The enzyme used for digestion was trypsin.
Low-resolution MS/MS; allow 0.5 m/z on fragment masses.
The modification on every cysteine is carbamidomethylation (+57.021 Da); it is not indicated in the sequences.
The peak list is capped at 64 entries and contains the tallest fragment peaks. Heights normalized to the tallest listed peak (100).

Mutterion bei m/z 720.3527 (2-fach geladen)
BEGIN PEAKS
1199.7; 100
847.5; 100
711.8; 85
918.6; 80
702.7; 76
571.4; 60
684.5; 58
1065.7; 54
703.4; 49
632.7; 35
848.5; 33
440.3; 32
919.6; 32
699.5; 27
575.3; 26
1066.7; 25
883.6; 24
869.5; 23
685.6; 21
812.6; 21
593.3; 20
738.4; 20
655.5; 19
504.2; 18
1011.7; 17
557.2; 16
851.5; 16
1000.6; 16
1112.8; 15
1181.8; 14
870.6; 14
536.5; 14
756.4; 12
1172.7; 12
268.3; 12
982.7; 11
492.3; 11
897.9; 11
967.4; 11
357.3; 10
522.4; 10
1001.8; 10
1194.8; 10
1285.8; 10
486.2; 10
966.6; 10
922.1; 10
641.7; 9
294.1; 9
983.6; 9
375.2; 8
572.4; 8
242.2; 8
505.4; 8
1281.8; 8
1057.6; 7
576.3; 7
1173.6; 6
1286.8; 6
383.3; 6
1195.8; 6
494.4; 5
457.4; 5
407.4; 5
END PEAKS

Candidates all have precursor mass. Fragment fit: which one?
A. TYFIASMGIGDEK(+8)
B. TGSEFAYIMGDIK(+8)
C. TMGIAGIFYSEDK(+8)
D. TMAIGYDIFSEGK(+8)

Candidate B.

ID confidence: 0.99
Peak annotations:
268.3 y2
383.3 y3
440.3 y4
571.4 y5
684.5 y6
847.5 y7
918.6 y8
1065.7 y9
1194.8 y10
1281.8 y11
375.2 b4
522.4 b5
593.3 b6
756.4 b7
869.5 b8
1000.6 b9
1057.6 b10
1172.7 b11
1285.8 b12
357.3 b4-H2O
504.2 b5-H2O
575.3 b6-H2O
738.4 b7-H2O
851.5 b8-H2O
494.4 a5
711.8 precursor-H2O++
505.4 b5-H2O M+1
572.4 y5 M+1
685.6 y6 M+1
848.5 y7 M+1
870.6 b8 M+1
919.6 y8 M+1
1001.8 b9 M+1
1066.7 y9 M+1
1173.6 b11 M+1
1195.8 y10 M+1
1286.8 b12 M+1